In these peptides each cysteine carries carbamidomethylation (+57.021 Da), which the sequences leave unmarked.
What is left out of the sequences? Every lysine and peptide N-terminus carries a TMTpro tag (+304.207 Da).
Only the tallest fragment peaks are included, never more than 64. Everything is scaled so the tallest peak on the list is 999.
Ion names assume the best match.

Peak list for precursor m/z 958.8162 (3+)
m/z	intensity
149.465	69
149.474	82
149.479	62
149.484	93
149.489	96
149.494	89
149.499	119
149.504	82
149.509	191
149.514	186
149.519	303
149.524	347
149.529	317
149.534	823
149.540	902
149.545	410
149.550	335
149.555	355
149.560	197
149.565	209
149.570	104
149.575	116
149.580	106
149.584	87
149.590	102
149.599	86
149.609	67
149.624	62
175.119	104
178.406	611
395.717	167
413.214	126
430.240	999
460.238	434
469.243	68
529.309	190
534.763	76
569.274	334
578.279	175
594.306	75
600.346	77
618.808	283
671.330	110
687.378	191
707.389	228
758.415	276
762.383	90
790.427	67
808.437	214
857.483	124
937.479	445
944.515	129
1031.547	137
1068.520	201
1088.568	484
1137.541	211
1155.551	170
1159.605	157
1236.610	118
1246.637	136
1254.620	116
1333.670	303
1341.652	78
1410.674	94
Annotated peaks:
175.119: y1
413.214: y4-NH3
430.240: y4
529.309: y5
594.306: b3
600.346: y6
687.378: y7
707.389: b4
758.415: y8
790.427: b5-H2O
808.437: b5
857.483: y9
937.479: b6
944.515: y10
1031.547: y11
1068.520: b7
1088.568: y12
1137.541: b8-H2O
1155.551: b8
1159.605: y13
1236.610: b9-H2O
1246.637: y14
1254.620: b9
1333.670: y15
1341.652: b10
1410.674: b11-H2O
Suggested sequence: DSSLTEMSVSSISSAGSSVASAVPSAR [secure, 99%]
PTMs: only the fixed ones | Formula: C111[13C]7H201N31[15N]2O47S | Theoretical neutral mass: 2873.4249 Da | Matched intensity: 39% | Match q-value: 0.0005 | Organism: Homo sapiens | Observed mass: 2873.427 Da | Order taken from the database: D1-S3, S11-I12, P24-A26

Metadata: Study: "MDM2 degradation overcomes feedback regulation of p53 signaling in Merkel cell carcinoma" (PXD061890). In terms of species, the sample is from Homo sapiens. The proteins had been digested by trypsin. The spectra come from Orbitrap Fusion Lumos, and fragmentation was by HCD.